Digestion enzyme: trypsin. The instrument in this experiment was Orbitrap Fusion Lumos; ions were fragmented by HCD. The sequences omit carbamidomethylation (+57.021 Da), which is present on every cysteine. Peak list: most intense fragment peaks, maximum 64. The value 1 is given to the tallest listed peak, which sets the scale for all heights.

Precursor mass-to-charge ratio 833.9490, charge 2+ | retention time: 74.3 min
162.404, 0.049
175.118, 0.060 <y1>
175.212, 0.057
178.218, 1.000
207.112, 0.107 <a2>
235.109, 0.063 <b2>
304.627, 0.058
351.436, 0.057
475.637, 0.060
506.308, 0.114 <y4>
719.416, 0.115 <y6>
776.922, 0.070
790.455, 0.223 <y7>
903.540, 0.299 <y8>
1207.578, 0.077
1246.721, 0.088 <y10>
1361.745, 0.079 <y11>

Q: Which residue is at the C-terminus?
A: Arginine, written R.

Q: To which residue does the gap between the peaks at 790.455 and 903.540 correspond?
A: The interval measures 113.085 and matches leucine or isoleucine (L/I), residue mass 113.084.

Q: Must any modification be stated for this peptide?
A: Yes, specifically a diglycine remnant of ubiquitin on K6.

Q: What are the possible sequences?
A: AYADTK[GG]LANVLFAR - almost certain, 99%